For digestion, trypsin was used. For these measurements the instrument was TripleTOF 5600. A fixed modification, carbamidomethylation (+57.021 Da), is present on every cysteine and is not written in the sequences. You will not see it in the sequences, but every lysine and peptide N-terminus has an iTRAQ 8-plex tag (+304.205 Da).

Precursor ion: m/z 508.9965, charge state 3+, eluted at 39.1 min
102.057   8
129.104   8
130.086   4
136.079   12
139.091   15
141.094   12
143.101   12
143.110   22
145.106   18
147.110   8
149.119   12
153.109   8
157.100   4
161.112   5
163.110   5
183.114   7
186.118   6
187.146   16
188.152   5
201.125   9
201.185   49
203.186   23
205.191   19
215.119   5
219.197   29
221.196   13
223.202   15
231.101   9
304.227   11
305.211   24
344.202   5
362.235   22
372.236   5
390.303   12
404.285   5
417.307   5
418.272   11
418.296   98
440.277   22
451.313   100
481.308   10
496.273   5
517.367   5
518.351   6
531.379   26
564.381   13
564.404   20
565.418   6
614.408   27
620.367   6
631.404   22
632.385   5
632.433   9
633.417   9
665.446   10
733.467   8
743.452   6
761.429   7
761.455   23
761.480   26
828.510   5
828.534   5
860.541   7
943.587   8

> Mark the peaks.
y_1 = 451.313, b_1 = 418.296, b_3-H2O = 614.408, b_2 = 531.379, b_4 = 761.480, tag ion = 305.211, y_2 = 564.404, a_1 = 390.303, y_3 = 665.446, b_3 = 632.433, b_6-H2O = 943.587, b_5 = 860.541, b_4-H2O = 743.452

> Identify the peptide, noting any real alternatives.
LLTEVTLK
ID confidence: 99%

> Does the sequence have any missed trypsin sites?
No site was missed.

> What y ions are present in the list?
y1, y2 and y3.

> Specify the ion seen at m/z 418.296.
What appears at m/z 418.296 is b_1, namely the first residue (L), charge 1+.